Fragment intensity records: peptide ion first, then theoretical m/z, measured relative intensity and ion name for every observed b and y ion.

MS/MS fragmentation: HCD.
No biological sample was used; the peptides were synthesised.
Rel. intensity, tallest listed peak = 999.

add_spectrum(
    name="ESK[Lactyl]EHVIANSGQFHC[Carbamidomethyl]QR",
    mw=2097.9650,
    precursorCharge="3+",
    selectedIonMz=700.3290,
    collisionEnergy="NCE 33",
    mz=np.array([175.119, 217.082, 303.178, 342.153, 417.198, 448.230, 466.711, 483.748, 546.241, 612.796, 683.299, 782.368, 818.889, 895.452, 932.416, 962.934, 966.489, 1080.532, 1167.564, 1224.585, 1352.644, 1499.713]),
    i=np.array([556, 65, 425, 43, 413, 35, 115, 43, 90, 103, 999, 995, 71, 746, 609, 61, 518, 263, 84, 253, 265, 147]),
    annotation=["y1", "b2", "y2", "b5 2+", "b3", "b7 2+", "y7 2+", "b8 2+", "b4", "b11 2+", "b5", "b6", "b14 2+", "b7", "y7", "b16 2+", "b8", "b9", "b10", "b11", "b12", "b13"]
)

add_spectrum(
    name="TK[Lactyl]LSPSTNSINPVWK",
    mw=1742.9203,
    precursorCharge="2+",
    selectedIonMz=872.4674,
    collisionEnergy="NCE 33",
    mz=np.array([147.113, 302.171, 333.192, 415.255, 529.313, 643.356, 843.472, 1242.648, 1329.680]),
    i=np.array([180, 999, 262, 348, 264, 114, 66, 237, 131]),
    annotation=["y1", "b2", "y2", "b3", "y4", "y5", "y7", "y11", "y12"]
)

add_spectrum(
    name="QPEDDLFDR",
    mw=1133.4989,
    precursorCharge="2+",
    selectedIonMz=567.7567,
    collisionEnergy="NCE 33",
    mz=np.array([175.119, 226.119, 290.146, 355.161, 437.214, 503.727, 550.298, 665.325, 780.352, 845.368, 909.395, 960.395, 1006.448]),
    i=np.array([999, 33, 445, 35, 987, 145, 841, 679, 629, 19, 904, 66, 84]),
    annotation=["y1", "b2", "y2", "b3", "y3", "y8 2+", "y4", "y5", "y6", "b7", "y7", "b8", "y8"]
)

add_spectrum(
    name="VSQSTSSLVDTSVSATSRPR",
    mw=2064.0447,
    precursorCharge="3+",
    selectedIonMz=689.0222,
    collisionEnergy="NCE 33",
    mz=np.array([175.119, 187.108, 272.172, 315.166, 402.198, 531.289, 588.802, 638.336, 694.878, 738.394, 774.422, 781.910, 832.434, 873.490, 875.950, 939.979, 960.522, 983.495, 1061.570, 1176.597, 1275.665]),
    i=np.array([71, 62, 59, 25, 14, 346, 135, 276, 148, 226, 28, 495, 406, 16, 999, 153, 17, 272, 58, 33, 18]),
    annotation=["y1", "b2", "y2", "b3", "b4", "y10 2+", "y11 2+", "y12 2+", "y13 2+", "y14 2+", "y7", "y15 2+", "y16 2+", "y8", "y17 2+", "y18 2+", "y9", "y19 2+", "y10", "y11", "y12"]
)

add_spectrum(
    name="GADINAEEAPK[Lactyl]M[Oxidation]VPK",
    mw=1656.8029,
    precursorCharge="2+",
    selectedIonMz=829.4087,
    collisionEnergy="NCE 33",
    mz=np.array([129.066, 147.113, 244.093, 244.166, 343.234, 357.177, 471.220, 490.269, 542.257, 787.438, 858.475, 987.518, 1116.561, 1187.598, 1301.641]),
    i=np.array([137, 114, 693, 360, 88, 92, 52, 92, 107, 999, 271, 236, 256, 228, 212]),
    annotation=["b2", "y1", "b3", "y2", "y3", "b4", "b5", "y4", "b6", "y6", "y7", "y8", "y9", "y10", "y11"]
)

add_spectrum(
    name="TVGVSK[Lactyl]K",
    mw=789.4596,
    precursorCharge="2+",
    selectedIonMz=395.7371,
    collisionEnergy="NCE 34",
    mz=np.array([147.113, 201.123, 258.145, 347.229, 434.261, 533.329]),
    i=np.array([610, 260, 115, 407, 999, 944]),
    annotation=["y1", "b2", "b3", "y2", "y3", "y4"]
)

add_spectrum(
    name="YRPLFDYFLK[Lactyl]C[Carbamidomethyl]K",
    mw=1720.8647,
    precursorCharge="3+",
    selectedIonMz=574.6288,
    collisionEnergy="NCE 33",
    mz=np.array([147.113, 320.172, 478.237, 530.309, 677.377, 792.404, 955.467, 1102.536]),
    i=np.array([148, 138, 35, 215, 92, 999, 345, 110]),
    annotation=["y1", "b2", "b7 2+", "b4", "b5", "b6", "b7", "b8"]
)

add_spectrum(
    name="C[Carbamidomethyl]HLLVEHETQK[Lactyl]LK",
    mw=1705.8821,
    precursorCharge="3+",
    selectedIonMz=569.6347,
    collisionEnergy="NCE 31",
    mz=np.array([147.113, 149.552, 260.197, 345.213, 478.264, 509.742, 542.785, 588.372, 592.320, 648.862, 689.419, 705.404, 773.933, 780.896, 818.462, 955.521, 1084.563, 1183.632, 1296.716]),
    i=np.array([939, 12, 300, 13, 592, 6, 70, 129, 456, 541, 846, 999, 39, 455, 798, 273, 121, 20, 32]),
    annotation=["y1", "b2 2+", "y2", "y5 2+", "y7 2+", "b8 2+", "y8 2+", "y4", "y9 2+", "y10 2+", "y5", "y11 2+", "y12 2+", "b12 2+", "y6", "y7", "y8", "y9", "y10"]
)

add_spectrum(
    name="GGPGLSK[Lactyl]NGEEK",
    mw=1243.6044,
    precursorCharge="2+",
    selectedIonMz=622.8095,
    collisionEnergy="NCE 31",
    mz=np.array([115.050, 147.113, 212.103, 269.124, 276.155, 382.208, 392.203, 420.714, 462.219, 469.241, 488.751, 565.788, 576.262, 594.299, 776.378, 863.411, 976.495, 1033.516]),
    i=np.array([41, 507, 155, 293, 208, 165, 58, 4, 120, 7, 48, 999, 238, 53, 263, 592, 187, 75]),
    annotation=["b2", "y1", "b3", "b4", "y2", "b5", "b8 2+", "b9 2+", "y4", "b6", "y8 2+", "y10 2+", "y5", "y11 2+", "y6", "y7", "y8", "y9"]
)

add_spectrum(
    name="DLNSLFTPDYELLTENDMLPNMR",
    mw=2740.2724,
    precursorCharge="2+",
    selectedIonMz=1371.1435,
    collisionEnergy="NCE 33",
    mz=np.array([175.119, 229.118, 343.161, 430.193, 517.255, 630.339, 690.346, 761.380, 876.407, 990.450, 1119.492, 1220.540, 1333.624, 1446.708, 1950.894]),
    i=np.array([320, 187, 410, 304, 999, 145, 233, 408, 203, 304, 203, 446, 361, 220, 453]),
    annotation=["y1", "b2", "b3", "b4", "y4", "y5", "b6", "y6", "y7", "y8", "y9", "y10", "y11", "y12", "y16"]
)

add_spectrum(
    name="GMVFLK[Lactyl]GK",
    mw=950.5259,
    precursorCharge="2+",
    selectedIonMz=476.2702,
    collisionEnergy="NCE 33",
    mz=np.array([147.113, 189.069, 204.134, 288.138, 404.250, 435.206, 517.334, 664.403, 763.471, 805.428]),
    i=np.array([181, 657, 214, 149, 910, 10, 682, 999, 450, 34]),
    annotation=["y1", "b2", "y2", "b3", "y3", "b4", "y4", "y5", "y6", "b7"]
)

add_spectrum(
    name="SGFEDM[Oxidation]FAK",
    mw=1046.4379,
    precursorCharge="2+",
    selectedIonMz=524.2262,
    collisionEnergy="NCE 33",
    mz=np.array([145.061, 147.113, 218.150, 292.129, 365.218, 378.665, 421.172, 452.199, 512.254, 627.281, 756.323, 903.392, 960.413]),
    i=np.array([241, 285, 174, 131, 209, 12, 25, 135, 186, 654, 999, 217, 154]),
    annotation=["b2", "y1", "y2", "b3", "y3", "y6 2+", "b4", "y7 2+", "y4", "y5", "y6", "y7", "y8"]
)

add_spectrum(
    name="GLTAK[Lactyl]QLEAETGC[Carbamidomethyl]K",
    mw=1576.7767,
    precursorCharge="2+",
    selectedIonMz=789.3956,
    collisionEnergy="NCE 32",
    mz=np.array([147.113, 171.113, 272.160, 343.198, 364.165, 543.314, 671.372, 760.885, 784.456, 794.335, 913.499, 1235.594]),
    i=np.array([218, 441, 999, 240, 207, 250, 108, 49, 19, 190, 22, 15]),
    annotation=["y1", "b2", "b3", "b4", "y3", "b5", "b6", "y13 2+", "b7", "y7", "b8", "y10"]
)